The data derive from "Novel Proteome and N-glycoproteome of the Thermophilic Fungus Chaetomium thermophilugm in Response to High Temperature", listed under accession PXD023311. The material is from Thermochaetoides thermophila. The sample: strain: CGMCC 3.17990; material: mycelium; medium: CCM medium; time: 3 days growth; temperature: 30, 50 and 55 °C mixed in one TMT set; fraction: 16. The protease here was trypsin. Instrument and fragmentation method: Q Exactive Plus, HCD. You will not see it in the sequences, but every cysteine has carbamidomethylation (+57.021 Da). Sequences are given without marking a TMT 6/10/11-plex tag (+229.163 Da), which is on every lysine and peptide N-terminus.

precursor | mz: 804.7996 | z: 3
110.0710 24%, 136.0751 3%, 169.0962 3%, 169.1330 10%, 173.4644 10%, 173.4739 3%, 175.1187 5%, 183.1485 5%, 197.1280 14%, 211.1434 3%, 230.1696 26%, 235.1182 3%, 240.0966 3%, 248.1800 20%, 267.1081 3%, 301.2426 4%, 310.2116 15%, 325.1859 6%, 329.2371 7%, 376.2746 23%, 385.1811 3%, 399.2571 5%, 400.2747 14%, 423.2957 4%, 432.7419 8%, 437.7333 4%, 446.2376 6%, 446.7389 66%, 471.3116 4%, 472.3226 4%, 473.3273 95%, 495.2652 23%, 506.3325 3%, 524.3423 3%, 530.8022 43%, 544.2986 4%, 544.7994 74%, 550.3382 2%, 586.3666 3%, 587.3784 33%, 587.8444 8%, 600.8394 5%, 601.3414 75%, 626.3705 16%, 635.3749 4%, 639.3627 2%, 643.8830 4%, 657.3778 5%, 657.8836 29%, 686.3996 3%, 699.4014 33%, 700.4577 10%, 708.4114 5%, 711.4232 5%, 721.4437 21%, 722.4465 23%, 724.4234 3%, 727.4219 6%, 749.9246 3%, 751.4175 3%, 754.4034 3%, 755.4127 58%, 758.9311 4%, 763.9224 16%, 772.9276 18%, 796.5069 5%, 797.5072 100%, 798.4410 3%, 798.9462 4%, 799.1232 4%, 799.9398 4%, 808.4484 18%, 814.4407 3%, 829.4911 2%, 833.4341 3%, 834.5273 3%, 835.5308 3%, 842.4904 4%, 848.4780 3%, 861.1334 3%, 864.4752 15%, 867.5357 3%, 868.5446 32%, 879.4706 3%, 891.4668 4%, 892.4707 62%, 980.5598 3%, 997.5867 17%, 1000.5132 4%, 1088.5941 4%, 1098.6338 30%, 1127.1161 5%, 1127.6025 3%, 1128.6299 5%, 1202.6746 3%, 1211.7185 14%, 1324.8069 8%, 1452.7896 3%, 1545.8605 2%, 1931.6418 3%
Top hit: VAPEEHPVLLTEAPINPK
Estimated probability: 99%
PTMs: only the fixed ones
Formula: C105[13C]8H184N24[15N]2O31
Bonds covered: 16 of 17
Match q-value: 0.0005
Protein: Actin (CTHT_0062070, G0SE15)
Protein positions: 96-113
Species: Chaetomium thermophilum
Fragment assignments:
mz,ion
376.2746,y1
473.3273,y2
700.4577,y4
797.5072,y5
399.2571,y5^2
868.5446,y6
997.5867,y7
1098.6338,y8
1211.7185,y9
1324.8069,y10
829.4911,y13^2
639.3627,y15^3
329.2371,b1
400.2747,b2
626.3705,b4
755.4127,b5
892.4707,b6
446.7389,b6^2
495.2652,b7^2
1088.5941,b8
544.7994,b8^2
601.3414,b9^2
657.8836,b10^2
708.4114,b11^2
772.9276,b12^2
808.4484,b13^2
980.5598,y7-NH3
437.7333,b6-H2O^2
699.4014,b11-H2O^2
763.9224,b12-H2O^2
301.2426,a1
727.4219,a5
864.4752,a6
799.1232,p-NH3^3
169.0962,int. AP
169.1330,int. PV-CO
183.1485,int. PI-CO
197.1280,int. PV
211.1434,int. PI
235.1182,int. HP
267.1081,int. EH
310.2116,int. PVL
325.1859,int. PIN
423.2957,int. PVLL
524.3423,int. PVLLT
110.0710,immonium H
230.1696,cleaved tag